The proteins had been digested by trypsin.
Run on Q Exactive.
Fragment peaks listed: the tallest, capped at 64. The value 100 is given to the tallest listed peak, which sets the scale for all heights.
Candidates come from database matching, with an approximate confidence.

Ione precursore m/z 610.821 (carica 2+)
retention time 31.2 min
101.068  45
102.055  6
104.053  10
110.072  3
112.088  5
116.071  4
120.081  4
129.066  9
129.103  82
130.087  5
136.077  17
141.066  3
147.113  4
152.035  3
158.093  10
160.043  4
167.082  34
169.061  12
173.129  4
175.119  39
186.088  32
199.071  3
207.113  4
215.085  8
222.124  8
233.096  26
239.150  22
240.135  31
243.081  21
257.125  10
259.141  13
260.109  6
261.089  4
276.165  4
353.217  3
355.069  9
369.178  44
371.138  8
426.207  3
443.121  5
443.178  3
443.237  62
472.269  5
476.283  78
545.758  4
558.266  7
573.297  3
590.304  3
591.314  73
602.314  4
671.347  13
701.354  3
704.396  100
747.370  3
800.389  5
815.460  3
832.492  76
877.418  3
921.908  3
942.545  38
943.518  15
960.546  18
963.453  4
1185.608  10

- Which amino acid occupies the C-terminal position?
  The residue is arginine (R).

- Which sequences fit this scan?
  {"EMQKLDSLTR": "99%"}

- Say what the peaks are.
  a1 = 102.055, Imm-M = 104.053, Imm-R-NH3 = 112.088, y1-NH3 = 158.093, y1 = 175.119, a2 = 233.096, b2-H2O = 243.081, y2-NH3 = 259.141, MQ internal = 260.109, b2 = 261.089, y2 = 276.165, b3-H2O = 371.138, y8-NH3²⁺ = 472.269, y4 = 476.283, y5-H2O = 573.297, y5 = 591.314, precursor-NH3²⁺ = 602.314, y6 = 704.396, y7-NH3 = 815.460, y7 = 832.492, y8-H2O = 942.545, y8-NH3 = 943.518, y8 = 960.546

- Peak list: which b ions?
  b2.